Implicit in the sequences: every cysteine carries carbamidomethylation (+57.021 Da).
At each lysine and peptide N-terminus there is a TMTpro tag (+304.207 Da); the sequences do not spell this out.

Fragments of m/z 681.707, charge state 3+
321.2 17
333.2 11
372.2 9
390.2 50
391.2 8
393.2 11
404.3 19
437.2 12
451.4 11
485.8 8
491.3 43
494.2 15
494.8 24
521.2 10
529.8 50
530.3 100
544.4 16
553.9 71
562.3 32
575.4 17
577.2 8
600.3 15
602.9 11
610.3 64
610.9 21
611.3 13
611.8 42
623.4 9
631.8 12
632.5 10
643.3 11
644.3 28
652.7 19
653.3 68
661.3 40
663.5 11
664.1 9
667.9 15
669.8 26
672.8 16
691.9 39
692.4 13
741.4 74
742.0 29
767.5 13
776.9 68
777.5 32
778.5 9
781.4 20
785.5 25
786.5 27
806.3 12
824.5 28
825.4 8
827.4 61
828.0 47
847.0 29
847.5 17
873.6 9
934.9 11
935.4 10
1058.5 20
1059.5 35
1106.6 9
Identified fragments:
333.2: y3
390.2: y4
491.3: y5
562.3: y6
661.3: y7
824.5: y8
631.8: y12^2
781.4: b4
1106.6: b7
610.3: b8^2
691.9: b9^2
741.4: b10^2
776.9: b11^2
827.4: b12^2
372.2: y4-18
644.3: y7-17
847.0: b13-18^2
391.2: y4 M+1
825.4: y8 M+1
First choice: LESFPEVLYVATGGTR - confident, 99%
Chemical formula: C87[13C]7H148N20[15N]2O28
Backbone bonds with an ion: 8 of 15
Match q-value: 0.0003
Protein match: Adenosylcobinamide kinase (KY5_2157, A0A291Q6Q4)
Protein positions: 247-262
Species: Streptomyces formicae
Neutral mass: 2042.099 Da
Order not shown by the fragments: L1-F4, P5-V7, G14-R16

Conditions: The analysed material came from Streptomyces formicae. Experimental condition: material: whole-cell biomass; medium: SFM agar; time: 5 days growth. Proteins were digested with trypsin. The measurements used Orbitrap Eclipse as the mass spectrometer and CID for fragmentation. Expect fragment mass errors of up to 0.5 m/z.